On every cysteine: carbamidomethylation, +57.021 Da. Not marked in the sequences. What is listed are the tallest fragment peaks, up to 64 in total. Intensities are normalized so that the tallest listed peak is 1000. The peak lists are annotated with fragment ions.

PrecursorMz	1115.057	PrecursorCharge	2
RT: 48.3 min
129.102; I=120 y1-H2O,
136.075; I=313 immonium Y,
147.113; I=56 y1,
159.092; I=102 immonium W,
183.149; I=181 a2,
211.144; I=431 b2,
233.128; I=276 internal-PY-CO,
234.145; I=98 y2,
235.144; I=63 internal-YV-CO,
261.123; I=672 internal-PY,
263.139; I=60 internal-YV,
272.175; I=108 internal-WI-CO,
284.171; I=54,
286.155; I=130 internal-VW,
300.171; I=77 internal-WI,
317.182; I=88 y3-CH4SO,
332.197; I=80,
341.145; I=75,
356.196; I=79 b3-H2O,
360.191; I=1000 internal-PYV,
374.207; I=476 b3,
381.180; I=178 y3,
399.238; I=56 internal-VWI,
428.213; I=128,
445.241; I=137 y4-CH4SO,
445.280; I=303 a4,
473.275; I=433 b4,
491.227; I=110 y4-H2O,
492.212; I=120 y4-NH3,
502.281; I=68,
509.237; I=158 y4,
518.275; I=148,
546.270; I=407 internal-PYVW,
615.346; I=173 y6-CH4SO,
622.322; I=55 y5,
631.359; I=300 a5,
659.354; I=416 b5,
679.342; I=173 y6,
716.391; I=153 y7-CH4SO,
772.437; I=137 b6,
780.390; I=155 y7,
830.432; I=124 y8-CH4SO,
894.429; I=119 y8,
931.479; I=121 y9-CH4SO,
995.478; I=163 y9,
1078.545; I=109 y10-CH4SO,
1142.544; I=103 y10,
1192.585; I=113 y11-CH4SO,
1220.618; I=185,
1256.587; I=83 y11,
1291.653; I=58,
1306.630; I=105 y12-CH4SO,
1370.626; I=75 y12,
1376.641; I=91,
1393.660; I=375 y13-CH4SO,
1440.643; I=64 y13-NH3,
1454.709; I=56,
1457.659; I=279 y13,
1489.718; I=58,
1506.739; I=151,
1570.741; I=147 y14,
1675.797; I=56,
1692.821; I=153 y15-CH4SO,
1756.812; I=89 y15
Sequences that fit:
* IPYVWISNNFTNTGIQM(+15.99)SK | 99%
Formula: C101H153N25O30S
Monoisotopic mass: 2228.0936 Da
Intensity explained: 89%
Cleavages seen: 17 of 18
Order not shown by the fragments: I1-P2

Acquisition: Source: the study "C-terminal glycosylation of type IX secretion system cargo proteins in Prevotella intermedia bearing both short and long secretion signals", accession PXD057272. Species of origin: Prevotella intermedia ATCC 25611 = DSM 20706. Experimental condition: strain: ATCC 25611; medium: brain-heart infusion and tryptic soy broth with hemin, vitamin K and cysteine; time: 24 h growth. For digestion, trypsin was used. Run on Orbitrap Fusion Lumos.